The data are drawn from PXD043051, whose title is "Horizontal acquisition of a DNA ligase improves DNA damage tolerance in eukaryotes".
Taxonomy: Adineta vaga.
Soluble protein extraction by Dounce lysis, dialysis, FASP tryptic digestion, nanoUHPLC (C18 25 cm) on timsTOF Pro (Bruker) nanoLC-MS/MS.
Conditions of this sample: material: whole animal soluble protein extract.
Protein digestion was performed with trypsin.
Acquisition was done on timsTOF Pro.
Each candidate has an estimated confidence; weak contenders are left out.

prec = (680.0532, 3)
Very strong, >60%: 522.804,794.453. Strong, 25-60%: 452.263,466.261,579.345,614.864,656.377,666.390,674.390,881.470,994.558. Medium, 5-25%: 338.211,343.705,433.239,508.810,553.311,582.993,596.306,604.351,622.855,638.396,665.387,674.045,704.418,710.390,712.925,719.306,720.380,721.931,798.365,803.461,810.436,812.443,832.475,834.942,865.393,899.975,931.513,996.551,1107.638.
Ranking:
  IDRPALQHLIATIYGTQK 99%
Mass error: +0.3 ppm
Matched intensity: 70%
Backbone bonds with an ion: 10 of 17
Neutral mass: 2037.138 Da
Order taken from the database: I1-A5, G15-K18
Peak annotations:
b7 794.453
b9 2+ 522.804
y9 994.558
y8 881.470
b6 666.390
b8 2+ 466.261
b10 2+ 579.345
b12-H2O 2+ 656.377
b11 2+ 614.864
parent-H2O 3+ 674.045
y7 810.436
y5 596.306
y4 433.239
b12 2+ 665.387
b13-H2O 2+ 712.925
y10 1107.638
a6 638.396
b8 931.513
b13 2+ 721.931
b14 2+ 803.461
b5 553.311
y11 2+ 622.855